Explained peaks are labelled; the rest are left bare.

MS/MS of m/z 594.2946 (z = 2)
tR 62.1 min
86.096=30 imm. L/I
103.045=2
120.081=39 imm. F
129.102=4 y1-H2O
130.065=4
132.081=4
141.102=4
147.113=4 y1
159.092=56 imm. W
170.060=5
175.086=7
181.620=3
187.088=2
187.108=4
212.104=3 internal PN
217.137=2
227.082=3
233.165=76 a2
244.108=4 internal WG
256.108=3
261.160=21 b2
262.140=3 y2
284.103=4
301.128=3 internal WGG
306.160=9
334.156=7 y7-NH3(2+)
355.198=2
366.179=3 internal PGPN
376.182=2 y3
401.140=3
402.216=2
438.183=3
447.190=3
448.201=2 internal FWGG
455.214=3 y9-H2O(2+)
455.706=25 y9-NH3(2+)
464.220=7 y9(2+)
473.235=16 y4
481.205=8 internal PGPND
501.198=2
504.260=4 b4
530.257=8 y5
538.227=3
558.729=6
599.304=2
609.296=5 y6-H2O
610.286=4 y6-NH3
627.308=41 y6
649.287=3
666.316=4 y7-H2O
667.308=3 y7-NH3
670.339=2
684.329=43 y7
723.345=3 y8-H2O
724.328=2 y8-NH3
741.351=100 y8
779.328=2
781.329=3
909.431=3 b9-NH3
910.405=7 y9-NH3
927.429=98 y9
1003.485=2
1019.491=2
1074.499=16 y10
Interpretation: IFWGGPGPNDK (prob. 0.99)
Elemental formula: C56H78N14O15; Calculated monoisotopic mass: 1186.5771 Da; Mass error: -2.1 ppm; Matched intensity: 87%; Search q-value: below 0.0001; Protein match: Probable voltage-gated potassium channel subunit beta (KAB1, O23016); Measured neutral mass: 1186.575 Da

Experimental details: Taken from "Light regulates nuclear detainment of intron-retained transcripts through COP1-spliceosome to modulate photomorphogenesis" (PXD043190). Sample origin: Arabidopsis thaliana. The proteins underwent trypsin digestion. The mass spectrometer used was Orbitrap Fusion, with HCD as the fragmentation method.